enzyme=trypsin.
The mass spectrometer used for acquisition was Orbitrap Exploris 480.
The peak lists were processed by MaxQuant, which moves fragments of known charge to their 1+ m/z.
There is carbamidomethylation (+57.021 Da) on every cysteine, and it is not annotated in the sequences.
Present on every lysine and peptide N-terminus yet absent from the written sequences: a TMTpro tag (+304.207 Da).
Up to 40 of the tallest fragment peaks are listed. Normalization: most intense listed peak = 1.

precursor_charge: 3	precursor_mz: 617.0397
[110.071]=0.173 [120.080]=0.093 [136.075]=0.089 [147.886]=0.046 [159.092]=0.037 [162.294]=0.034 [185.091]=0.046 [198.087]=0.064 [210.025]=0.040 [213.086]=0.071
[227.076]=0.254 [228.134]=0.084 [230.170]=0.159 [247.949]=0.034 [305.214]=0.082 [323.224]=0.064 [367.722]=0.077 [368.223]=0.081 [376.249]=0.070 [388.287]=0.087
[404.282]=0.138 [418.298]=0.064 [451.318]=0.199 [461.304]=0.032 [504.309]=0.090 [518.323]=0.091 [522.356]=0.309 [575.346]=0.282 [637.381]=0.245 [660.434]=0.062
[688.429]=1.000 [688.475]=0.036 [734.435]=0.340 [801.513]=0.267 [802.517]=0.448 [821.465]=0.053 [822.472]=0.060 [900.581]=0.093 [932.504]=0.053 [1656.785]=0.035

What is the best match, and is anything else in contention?
VGGGLLVQSPDAK (0.99)

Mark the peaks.
- 451.318: y1
- 522.356: y2
- 637.381: y3
- 734.435: y4
- 367.722: y4^2
- 821.465: y5
- 404.282: b1
- 461.304: b2
- 518.323: b3
- 575.346: b4
- 688.429: b5
- 801.513: b6
- 900.581: b7
- 932.504: y6-17
- 660.434: a5
- 185.091: int(SP)
- 213.086: int(PD)
- 228.134: int(VQ)
- 305.214: whole tag

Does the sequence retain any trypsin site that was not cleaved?
No, none.

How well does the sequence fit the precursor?
m/z calculated: 617.0395. Resulting error: +0.4 ppm.

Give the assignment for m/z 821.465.
The peak at m/z 821.465 is assigned to y5, which represents the last 5 residues (SPDAK), charge 1+.

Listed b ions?
b1, b2, b3, b4, b5, b6 and b7.